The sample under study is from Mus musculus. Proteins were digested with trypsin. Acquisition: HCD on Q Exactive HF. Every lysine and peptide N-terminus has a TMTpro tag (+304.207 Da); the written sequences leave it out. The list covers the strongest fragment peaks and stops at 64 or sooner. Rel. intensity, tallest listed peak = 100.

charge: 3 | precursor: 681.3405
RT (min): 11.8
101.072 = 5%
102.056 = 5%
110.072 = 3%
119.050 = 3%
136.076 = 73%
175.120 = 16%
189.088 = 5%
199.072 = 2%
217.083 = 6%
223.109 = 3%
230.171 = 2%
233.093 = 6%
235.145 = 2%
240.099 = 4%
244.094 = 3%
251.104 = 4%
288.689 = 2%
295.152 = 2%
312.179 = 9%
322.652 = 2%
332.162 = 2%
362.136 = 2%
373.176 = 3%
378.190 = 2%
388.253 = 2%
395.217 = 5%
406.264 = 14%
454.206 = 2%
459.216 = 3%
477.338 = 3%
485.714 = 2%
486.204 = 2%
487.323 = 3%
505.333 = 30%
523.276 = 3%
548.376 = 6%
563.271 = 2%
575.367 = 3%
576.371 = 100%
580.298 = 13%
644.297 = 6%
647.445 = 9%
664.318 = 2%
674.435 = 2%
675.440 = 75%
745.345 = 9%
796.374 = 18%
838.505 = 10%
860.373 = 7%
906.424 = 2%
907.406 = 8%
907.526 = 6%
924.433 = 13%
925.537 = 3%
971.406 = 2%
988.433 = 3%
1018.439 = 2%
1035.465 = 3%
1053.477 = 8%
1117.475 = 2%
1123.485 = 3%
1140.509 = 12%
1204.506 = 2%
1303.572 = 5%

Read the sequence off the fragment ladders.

Precursor m/z = 681.3405, charge = 3+, neutral mass = 2041.000 Da.

The y-ion series, read from the C-terminus, with a start of 19.018 (water plus a proton):
y1 175.120: +156.102 = R
y2 312.179: +137.059 = H
y3 459.216: +147.037 = M(+15.99)
y5 644.297: +185.081 = possibly A + N, or G + Q
y6 745.345: +101.048 = T
y7 860.373: +115.028 = D
y8 988.433: +128.060 = Q
y9 1117.475: +129.042 = E
y10 1204.506: +87.031 = S
Last y ion to MH+: 837.50 = residues left unassigned

b series, N-terminal residue first, counted from a proton (1.007):
b1 406.264: +405.257 = T with the terminal +304.21
b2 505.333: +99.069 = V
b3 576.371: +71.038 = A
b4 675.440: +99.069 = V
b5 838.505: +163.065 = Y
b6 925.537: +87.032 = S

These steps get as far as TVAVYSEQDT[gap 185.081]M(ox)HR, leaving the gaps open.

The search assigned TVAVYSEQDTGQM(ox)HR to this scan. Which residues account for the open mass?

GQ accounts for the 185.081 gap (calc. 185.080).
The whole peptide comes to 2040.986 Da, against 2041.000 measured.

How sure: firm
Ions assigned: b3 576.371 | b4 675.440 | Y immonium 136.076 | b2 505.333 | y7-CH4SO 796.374 | y1 175.120 | b1 406.264 | y8-CH4SO 924.433 | y5-CH4SO 580.298 | y10-CH4SO 1140.509 | b5 838.505 | y2 312.179 | a4 647.445 | y6 745.345 | y9-CH4SO 1053.477 | y7 860.373 | y5 644.297 | internal SE 217.083 | internal YS-H2O 233.093 | a3 548.376 | b6-H2O 907.526 | E immonium 102.056 | internal SE-CO 189.088 | Q immonium 101.072 | y11-CH4SO 1303.572 | y3-CH4SO 395.217 | internal YS 251.104 | y3 459.216 | y8 988.433 | internal QD 244.094 | b6 925.537 | internal YS-CO 223.109 | H immonium 110.072 | b2-H2O 487.323 | y6++ 373.176 | a2 477.338 | y4-CH4SO 523.276 | y10 1204.506 | y8-NH3 971.406 | y5++ 322.652 | internal SE-H2O 199.072 | y8-H2O++ 485.714 | y2-NH3 295.152 | y9 1117.475 | y8-NH3++ 486.204